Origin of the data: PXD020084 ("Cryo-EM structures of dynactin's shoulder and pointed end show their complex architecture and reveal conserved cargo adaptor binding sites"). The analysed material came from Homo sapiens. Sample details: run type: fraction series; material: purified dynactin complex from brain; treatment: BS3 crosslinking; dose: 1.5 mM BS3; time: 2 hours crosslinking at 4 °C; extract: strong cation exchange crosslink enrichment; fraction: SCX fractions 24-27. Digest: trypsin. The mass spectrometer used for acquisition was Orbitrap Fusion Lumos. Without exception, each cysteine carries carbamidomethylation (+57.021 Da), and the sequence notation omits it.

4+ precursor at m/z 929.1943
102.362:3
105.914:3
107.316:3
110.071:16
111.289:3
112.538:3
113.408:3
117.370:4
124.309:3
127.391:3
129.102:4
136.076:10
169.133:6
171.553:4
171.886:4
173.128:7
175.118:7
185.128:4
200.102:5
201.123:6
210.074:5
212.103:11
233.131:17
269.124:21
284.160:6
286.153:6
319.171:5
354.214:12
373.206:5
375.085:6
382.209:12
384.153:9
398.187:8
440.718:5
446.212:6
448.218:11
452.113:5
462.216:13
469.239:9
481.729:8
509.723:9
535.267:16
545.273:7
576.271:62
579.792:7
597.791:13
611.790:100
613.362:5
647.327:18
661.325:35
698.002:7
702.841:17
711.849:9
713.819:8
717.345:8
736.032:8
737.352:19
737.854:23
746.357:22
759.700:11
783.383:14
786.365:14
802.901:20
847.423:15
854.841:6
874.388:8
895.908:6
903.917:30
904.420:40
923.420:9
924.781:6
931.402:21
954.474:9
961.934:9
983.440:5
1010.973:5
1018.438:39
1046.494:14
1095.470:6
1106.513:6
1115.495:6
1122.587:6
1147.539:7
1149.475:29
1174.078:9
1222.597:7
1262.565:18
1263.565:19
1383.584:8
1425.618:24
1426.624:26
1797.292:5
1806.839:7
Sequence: M(ox)IHSMVAHLDAVTSLAVDPNGIYLMSGSHDCSIR (confidence 90%) or MIHSM(ox)VAHLDAVTSLAVDPNGIYLMSGSHDCSIR (confidence 5%)
Precursor mass error: +0.3 ppm | Share of listed intensity explained: 69% | Bonds covered: 18 of 33 | Taxon: Homo sapiens | Precursor neutral mass: 3712.748 Da
Peak annotations for the first candidate: 110.071 is imm. H, 136.076 is imm. Y, 173.128 is internal VT-CO, 175.118 is y(1), 185.128 is internal LA, 201.123 is internal VT, 212.103 is internal PN, 233.131 is a(2), 269.124 is internal PNG, 373.206 is internal TSLA, 382.209 is internal PNGI, 384.153 is internal DPNG, 398.187 is b(3), 448.218 is internal NGIY, 462.216 is b(8)^2+, 509.723 is y(9)^2+, 535.267 is y(4), 545.273 is internal PNGIY, 576.271 is b(10)^2+, 611.790 is b(11)^2+, 661.325 is b(12)^2+, 702.841 is b(13)-H2O^2+, 711.849 is b(13)^2+, 746.357 is b(14)-H2O^2+, 786.365 is b(7), 802.901 is b(15)-H2O^2+, 847.423 is b(16)^2+, 874.388 is y(7), 903.917 is y(16)^2+, 904.420 is y(16)^2+ iso1, 923.420 is b(8), 931.402 is y(8), 954.474 is b(18)^2+, 1010.973 is y(18)^2+, 1018.438 is y(9), 1046.494 is y(19)^2+, 1149.475 is y(10), 1262.565 is y(11), 1263.565 is y(11) iso1, 1425.618 is y(12), 1426.624 is y(12) iso1, 1806.839 is y(16)